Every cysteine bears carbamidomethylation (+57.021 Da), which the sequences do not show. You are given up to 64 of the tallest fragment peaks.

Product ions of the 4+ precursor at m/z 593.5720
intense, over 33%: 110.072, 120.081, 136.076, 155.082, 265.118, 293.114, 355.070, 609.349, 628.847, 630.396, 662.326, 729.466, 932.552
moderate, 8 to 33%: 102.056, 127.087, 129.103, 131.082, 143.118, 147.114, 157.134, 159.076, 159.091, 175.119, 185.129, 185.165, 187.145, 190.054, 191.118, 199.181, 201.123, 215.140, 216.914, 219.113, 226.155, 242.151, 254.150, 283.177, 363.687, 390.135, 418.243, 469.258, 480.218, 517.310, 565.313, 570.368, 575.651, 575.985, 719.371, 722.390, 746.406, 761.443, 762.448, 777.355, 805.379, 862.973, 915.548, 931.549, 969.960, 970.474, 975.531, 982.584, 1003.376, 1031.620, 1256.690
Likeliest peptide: YELAGLPGKWPALASAHPSLHR
Match probability: 90%
Not ruled out: -
Modified residues: none
Molecular formula: C110H167N31O28
Monoisotopic mass: 2370.2597 Da
Mass error: -0.3 ppm
Measured neutral mass: 2370.259 Da
Order not shown by the fragments: Y1-E2, L3-L6, P7-W10, P11-A16, P18-H21
Ions assigned: imm. E 102.06, imm. H 110.07, imm. Y 136.08, imm. W 159.09, y1 175.12, internal-LAG 242.15, a2 265.12, internal-PGK 283.18, b2 293.11, internal-PGKW 469.26, y16^3+ 575.65, y16^3+ isotope 575.99, y5 609.35, y12^2+ 628.85, y6 746.41, y16^2+ 862.97, y12 1256.69

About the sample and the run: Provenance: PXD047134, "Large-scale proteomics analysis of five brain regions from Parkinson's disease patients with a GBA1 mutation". The sample material stems from Homo sapiens. Proteolytic enzyme: trypsin. Data were collected with HCD fragmentation on Q Exactive HF.